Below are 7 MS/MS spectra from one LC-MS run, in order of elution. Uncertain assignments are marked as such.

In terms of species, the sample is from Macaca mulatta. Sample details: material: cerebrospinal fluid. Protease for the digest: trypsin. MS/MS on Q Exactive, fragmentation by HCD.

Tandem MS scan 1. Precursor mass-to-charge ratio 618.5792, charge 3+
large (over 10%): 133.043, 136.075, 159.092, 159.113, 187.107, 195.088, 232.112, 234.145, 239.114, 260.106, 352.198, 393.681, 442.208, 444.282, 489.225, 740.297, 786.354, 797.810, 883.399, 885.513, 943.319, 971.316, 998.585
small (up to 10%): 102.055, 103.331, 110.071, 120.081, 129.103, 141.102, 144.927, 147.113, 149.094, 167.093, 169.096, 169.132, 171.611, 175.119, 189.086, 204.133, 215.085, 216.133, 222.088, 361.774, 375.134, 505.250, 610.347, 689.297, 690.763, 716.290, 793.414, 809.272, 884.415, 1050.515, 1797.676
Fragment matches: a2 (232.112); y8^2 (442.208); y7 (786.354); y14^2 (797.810); y4 (489.225); a8 (943.319); b8 (971.316); y8 (883.399); a1 (133.043); y7^2 (393.681); b2 (260.106); y13^2 (740.297); y6 (689.297); b3 (375.134); y1 (175.119); y12^2 (690.763); internal AP-CO (141.102); internal AP (169.096); immonium E (102.055)
Possible peptides:
  C[Carbamidomethyl]VDVDEC[Carbamidomethyl]APPAEPC[Carbamidomethyl]GR plus a sodium ion in place of a proton (+21.982 Da), site not determined (strong, 90%)

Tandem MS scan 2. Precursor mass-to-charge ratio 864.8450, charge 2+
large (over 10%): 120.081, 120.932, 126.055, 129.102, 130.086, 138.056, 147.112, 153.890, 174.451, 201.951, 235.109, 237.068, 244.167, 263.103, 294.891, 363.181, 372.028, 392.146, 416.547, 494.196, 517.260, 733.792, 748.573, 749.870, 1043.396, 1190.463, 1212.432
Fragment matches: b3 (392.146); immonium F (120.081); y5 (517.260); y10 (1043.396); b2 (263.103); y11 (1190.463); y13^2 (733.792); y1 (147.112); y1-H2O (129.102); a2 (235.109); b10 (1212.432); y1-NH3 (130.086); y3 (363.181)
Possible peptides:
  FDEFFSEGC[Carbamidomethyl]APGSEK plus a sodium ion in place of a proton (+21.982 Da), site not determined (strong, 90%)

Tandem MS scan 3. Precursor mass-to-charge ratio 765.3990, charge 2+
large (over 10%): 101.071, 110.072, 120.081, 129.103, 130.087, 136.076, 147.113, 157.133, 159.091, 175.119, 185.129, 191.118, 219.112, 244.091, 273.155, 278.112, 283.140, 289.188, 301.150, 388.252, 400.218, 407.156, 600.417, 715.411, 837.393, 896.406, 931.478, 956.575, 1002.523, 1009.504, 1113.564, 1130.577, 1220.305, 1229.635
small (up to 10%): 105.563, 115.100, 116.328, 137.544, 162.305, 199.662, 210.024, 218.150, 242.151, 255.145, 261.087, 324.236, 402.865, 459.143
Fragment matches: b3 (301.150); y1-H2O (129.103); b4 (400.218); b3-H2O (283.140); y3 (289.188); immonium Q (101.071); y10 (1002.523); y1 (147.113); y9 (931.478); y1-NH3 (130.087); y11 (1130.577); b11 (1113.564); y12 (1229.635); y7 (715.411); a3 (273.155); y2 (218.150)
Possible peptides:
  [Carbamyl]-GSLVQASEANLQAAK (moderate, 80%)
  something else (very weak, 20%)

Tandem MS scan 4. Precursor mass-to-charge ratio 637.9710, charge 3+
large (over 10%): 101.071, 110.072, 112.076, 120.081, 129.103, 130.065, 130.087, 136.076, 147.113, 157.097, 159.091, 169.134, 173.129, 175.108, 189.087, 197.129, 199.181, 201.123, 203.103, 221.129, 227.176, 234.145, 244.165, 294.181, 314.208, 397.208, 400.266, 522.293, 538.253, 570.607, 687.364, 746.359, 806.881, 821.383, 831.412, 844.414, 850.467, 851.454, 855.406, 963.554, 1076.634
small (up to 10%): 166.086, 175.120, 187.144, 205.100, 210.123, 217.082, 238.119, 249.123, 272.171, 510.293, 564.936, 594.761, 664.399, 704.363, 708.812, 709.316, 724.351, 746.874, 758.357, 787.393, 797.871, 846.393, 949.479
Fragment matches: y1-NH3 (130.087); immonium F (120.081); y15^2 (855.406); a2 (175.108); y15^3 (570.607); immonium Y (136.076); y14^2 (806.881); b2 (203.103); y1-H2O (129.103); y2 (234.145); y1 (147.113); b4 (397.208); y14^3 (538.253); internal PPVLD (522.293); internal PPV (294.181); y10^2 (594.761); y4 (510.293); y15-H2O^2 (846.393); y14-H2O^2 (797.871); y13^2 (758.357)
Possible peptides:
  TTPPVLDSDGSYFLYSK with a sodium ion in place of a proton (+21.982 Da); the site is not settled (strong, 90%)

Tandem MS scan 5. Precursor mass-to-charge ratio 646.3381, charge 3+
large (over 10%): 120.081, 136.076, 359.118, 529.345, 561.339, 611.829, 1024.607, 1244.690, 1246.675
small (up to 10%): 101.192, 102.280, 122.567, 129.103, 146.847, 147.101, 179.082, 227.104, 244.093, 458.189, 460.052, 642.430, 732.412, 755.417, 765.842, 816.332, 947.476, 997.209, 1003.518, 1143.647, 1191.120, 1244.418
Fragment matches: y11^2 (561.339); y10 (1024.607); y5 (529.345); b3 (359.118); y6 (642.430); b8 (816.332); b2 (244.093); b4 (458.189)
Possible peptides:
  DQDVGSDVPPEGVLGALLR (strong, 90%)

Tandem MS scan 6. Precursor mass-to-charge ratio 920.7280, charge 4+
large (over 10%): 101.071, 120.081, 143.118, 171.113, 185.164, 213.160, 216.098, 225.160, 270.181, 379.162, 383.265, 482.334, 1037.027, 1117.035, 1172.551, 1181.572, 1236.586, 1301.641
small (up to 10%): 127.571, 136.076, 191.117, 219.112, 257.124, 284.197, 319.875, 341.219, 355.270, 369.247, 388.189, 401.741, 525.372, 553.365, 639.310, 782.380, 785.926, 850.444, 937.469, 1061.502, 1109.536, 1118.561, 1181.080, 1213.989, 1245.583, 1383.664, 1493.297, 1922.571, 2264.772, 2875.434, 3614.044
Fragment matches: b3 (270.181); b4 (383.265); y17^2 (1037.027); b2 (171.113); y19-NH3^2 (1172.551); y18^2 (1117.035); internal LV (213.160); b5 (482.334); immonium F (120.081); internal SQ (216.098); a2 (143.118); y20-NH3^2 (1236.586); y21^2 (1301.641); internal SQY (379.162); y19^2 isotope (1181.572); immonium Q (101.071); internal LV-CO (185.164); y19^2 (1181.080); b6 (553.365); a4 (355.270); internal AF (219.112); y8 (937.469); internal LVA (284.197); immonium Y (136.076); a6 (525.372); y13^2 (785.926); y14^2 (850.444); y23-H2O (2875.434); internal QQ (257.124); internal AF-CO (191.117)
Possible peptides:
  GLVLVAFSQYLQQC[Carbamidomethyl]PFEEHVK[Carbamidomethyl]LVNEVTEFAK (very weak, 30%)
  GLVLVAFSQYLQQC[Carbamidomethyl]PFEEH[Carbamidomethyl]VKLVNEVTEFAK (very weak, 10%)
  something else (weak, 60%)
Too few site-determining ions to place the modification firmly.

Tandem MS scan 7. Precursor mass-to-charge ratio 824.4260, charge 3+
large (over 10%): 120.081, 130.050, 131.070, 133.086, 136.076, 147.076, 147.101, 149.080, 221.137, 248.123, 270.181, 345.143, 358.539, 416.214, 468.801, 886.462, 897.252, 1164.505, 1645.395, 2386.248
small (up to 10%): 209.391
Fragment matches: y2 (248.123); y1 (147.076); y1-NH3 (130.050); y4 (416.214); immonium F (120.081); immonium Y (136.076); b4 (345.143)
Possible peptides:
  AGTDLVNFLSYFVELRTQPATQ as its M+1 isotope (weak, 60%)
  something else (weak, 40%)